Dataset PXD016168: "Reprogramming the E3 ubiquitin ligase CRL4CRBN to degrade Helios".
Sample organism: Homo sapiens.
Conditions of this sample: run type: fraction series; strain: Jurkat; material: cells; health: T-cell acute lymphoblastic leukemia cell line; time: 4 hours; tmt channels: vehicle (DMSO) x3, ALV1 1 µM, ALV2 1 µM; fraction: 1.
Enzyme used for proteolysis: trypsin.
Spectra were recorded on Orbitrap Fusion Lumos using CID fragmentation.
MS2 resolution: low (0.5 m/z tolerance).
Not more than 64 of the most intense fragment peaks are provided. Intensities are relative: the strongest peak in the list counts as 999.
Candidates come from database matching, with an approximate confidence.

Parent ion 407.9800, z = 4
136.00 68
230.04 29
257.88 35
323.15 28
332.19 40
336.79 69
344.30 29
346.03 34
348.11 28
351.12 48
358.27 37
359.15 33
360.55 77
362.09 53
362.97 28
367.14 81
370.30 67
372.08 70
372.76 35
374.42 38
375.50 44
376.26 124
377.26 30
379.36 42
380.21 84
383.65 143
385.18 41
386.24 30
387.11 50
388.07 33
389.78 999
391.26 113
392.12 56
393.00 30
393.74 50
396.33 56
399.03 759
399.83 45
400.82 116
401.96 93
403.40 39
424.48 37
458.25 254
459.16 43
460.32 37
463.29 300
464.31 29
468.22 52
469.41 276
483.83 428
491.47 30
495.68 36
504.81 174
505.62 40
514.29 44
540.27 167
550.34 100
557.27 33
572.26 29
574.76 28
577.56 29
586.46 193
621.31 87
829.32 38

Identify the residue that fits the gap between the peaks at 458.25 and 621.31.
The gap comes to 163.06. The residue that fits is tyrosine (Y), residue mass 163.06.

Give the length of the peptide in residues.
10 residues long.

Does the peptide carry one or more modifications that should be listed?
Yes. Modification entry: a TMT 6/10/11-plex tag on the N-terminus and a TMT 6/10/11-plex tag on K10.

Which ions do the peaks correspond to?
376.26 y1; 463.29 y2; 550.34 y3; 400.82 y5(2+); 469.41 y6(2+); 504.81 y7(2+); 586.46 y8(2+); 391.26 y8(3+); 458.25 b2; 621.31 b3; 829.32 b5; 483.83 b6(2+); 540.27 b7(2+); 389.78 b8(3+); 358.27 y1-H2O; 136.00 Y immonium; 377.26 y1 isotope; 459.16 b2 isotope; 464.31 y2 isotope

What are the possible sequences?
[TMT6plex]-PMYAHHISSK[TMT6plex]
Match confidence: 99%

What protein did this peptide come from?
THO complex subunit 2 (THOC2, Q8NI27), residues 820 to 829.

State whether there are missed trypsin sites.
The peptide contains none.

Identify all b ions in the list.
b2, b3, b5, b6, b7 and b8.

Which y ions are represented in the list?
y1, y2, y3, y5, y6, y7 and y8.